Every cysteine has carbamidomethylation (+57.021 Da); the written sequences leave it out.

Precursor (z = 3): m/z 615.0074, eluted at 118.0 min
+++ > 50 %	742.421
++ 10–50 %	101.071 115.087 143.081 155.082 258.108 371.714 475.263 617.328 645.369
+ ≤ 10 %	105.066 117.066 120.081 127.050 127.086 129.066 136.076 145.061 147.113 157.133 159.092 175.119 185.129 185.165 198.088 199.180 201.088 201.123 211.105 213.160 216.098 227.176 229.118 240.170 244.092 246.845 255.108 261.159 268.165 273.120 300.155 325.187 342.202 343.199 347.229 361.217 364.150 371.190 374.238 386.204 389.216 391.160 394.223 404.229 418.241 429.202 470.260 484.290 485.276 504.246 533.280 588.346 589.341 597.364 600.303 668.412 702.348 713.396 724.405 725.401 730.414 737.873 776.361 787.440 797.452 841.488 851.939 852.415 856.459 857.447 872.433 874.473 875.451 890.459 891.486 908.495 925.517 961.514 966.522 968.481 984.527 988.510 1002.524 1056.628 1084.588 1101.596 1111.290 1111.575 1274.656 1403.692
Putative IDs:
1. LLDQFLGSQVPGLGGSVR | firm, 99%
Modifications: none; Intensity explained: 67%; Bond coverage: 15 of 17; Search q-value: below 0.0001; Residues the ladder does not order: S16-V17
Fragment ions:
  101.071 imm. Q
  117.066 int(GS-CO)
  120.081 imm. F
  127.050 int(GS-H2O)
  127.086 int(PG-CO)
  145.061 int(GS)
  155.082 int(PG)
  175.119 y(1)
  198.088 int(SQ-H2O)
  199.180 a(2)
  201.123 int(LD-CO)
  216.098 int(SQ)
  227.176 b(2)
  229.118 int(LD)
  244.092 int(DQ)
  255.108 int(GSQ-H2O)
  261.159 int(FL)
  268.165 int(PGL)
  273.120 int(GSQ)
  325.187 int(QVP)
  342.202 b(3)
  361.217 y(3)
  371.714 y(8)++
  386.204 int(LGSQ)
  389.216 int(QFL)
  391.160 int(DQF)
  418.241 y(4)
  470.260 b(4)
  475.263 y(5)
  485.276 y(10)++
  504.246 int(LDQF)
  588.346 y(6)
  600.303 b(5)-NH3
  617.328 b(5)
  645.369 y(7)
  724.405 y(8)-H2O
  725.401 y(8)-NH3
  730.414 b(6)
  742.421 y(8)
  787.440 b(7)
  841.488 y(9)
  856.459 b(8)-H2O
  857.447 b(8)-NH3
  874.473 b(8)
  1002.524 b(9)
  1101.596 b(10)
Another precursor seems to contribute: AADLAEYWQEALHSLK (3+, m/z 615.64): b(2) 143.081, y(1) 147.113, b(3) 258.108, y(3) 347.229, b(4) 371.190, y(4) 484.290, y(6) 668.412, y(7) 797.452, y(10) 1274.656, y(11) 1403.692

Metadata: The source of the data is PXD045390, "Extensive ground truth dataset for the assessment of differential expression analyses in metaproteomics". Proteins were subjected to digestion with trypsin. Peptides were fragmented with HCD and the spectra were recorded on Orbitrap Exploris 480.